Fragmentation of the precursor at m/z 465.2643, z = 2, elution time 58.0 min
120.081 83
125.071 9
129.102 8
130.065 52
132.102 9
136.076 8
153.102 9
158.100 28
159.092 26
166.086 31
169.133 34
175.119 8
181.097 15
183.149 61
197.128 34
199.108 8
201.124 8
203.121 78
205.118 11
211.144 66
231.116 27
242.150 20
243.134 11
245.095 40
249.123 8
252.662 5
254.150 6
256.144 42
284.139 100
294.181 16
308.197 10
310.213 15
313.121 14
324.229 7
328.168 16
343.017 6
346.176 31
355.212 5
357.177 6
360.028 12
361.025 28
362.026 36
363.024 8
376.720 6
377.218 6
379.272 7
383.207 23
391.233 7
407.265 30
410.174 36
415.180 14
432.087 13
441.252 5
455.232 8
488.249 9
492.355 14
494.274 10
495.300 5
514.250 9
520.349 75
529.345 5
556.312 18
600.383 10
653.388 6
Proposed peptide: no peptide assigned
Neutral mass: 928.514 Da

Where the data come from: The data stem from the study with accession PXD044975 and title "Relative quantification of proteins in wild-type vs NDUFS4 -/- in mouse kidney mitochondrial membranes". Source species: Mus musculus. The proteins underwent trypsin digestion. Instrument: Q Exactive HF, HCD.